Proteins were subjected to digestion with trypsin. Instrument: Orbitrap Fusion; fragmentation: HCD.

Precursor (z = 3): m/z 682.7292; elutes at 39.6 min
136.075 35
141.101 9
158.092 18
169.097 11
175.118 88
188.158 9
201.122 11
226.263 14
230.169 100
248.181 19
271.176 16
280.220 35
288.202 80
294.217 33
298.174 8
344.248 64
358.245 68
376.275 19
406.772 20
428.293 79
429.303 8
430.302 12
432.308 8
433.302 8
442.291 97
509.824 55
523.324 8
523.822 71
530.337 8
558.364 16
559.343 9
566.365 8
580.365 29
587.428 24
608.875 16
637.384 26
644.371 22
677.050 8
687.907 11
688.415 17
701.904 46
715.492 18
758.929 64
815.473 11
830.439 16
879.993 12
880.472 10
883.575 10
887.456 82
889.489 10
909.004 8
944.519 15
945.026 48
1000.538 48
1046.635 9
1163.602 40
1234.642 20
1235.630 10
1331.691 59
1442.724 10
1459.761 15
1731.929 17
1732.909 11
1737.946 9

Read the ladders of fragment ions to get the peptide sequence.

Precursor at m/z 682.7292 and 3+, hence neutral mass 2045.166 Da.

From a start of water plus a proton (19.018), the y ions read from the C-terminal end:
y1 175.118: +156.100 = R
y2 288.202: +113.084 = L/I
y ion 644.371: +356.169 = an open gap
y ion 830.439: +186.068 = perhaps W, or A + D, or E + G (order unknown)
y ion 887.456: +57.017 = G
y ion 1000.538: +113.082 = L/I
y ion 1163.602: +163.064 = Y
y ion 1234.642: +71.040 = A
y ion 1331.691: +97.049 = P
y ion 1459.761: +128.070 = Q
Beyond the last y ion, up to the whole peptide (MH+): 586.41 = K(+229.16) with the terminal +229.16

b ladder (N-terminus first), start = proton (1.007):
b1 587.428: +586.421 = K(+229.16) with the terminal +229.16
b2 715.492: +128.064 = Q
b4 883.575: +168.083 = perhaps A + P (order unknown)
b5 1046.635: +163.060 = Y

Partial sequence: (+229.16)-K(+229.16)QPAYLG(186.068 Da)(356.169 Da)LR. L is written for L/I.

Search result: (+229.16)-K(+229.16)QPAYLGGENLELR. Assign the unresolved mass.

186.068: GE, 186.064 by calculation
356.169: NLE, 356.170 by calculation
Calculated mass 2045.168 Da; observed 2045.166 Da.

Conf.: confident, 99%
Marked peaks: y1+ (175.118) | y2+ (288.202) | y5+ (644.371) | y7+ (830.439) | y8+ (887.456) | y9+ (1000.538) | y10+ (1163.602) | y11+ (1234.642) | y12+ (1331.691) | y13+ (1459.761) | b1+ (587.428) | b1++ (294.217) | b2+ (715.492) | b2++ (358.245) | b3++ (406.772) | b4+ (883.575) | b4++ (442.291) | b5+ (1046.635) | b5++ (523.822) | b6++ (580.365) | b7++ (608.875) | b8++ (637.384) | b9++ (701.904) | b10++ (758.929) | b11++ (815.473) | b12++ (879.993) | y1-NH3+ (158.092) | y2-NH3+ (271.176) | y13-NH3+ (1442.724) | p-NH3+++ (677.050) | internal-PA-CO (141.101) | internal-PA (169.097) | Imm-Y (136.075) | cleaved tag (230.169)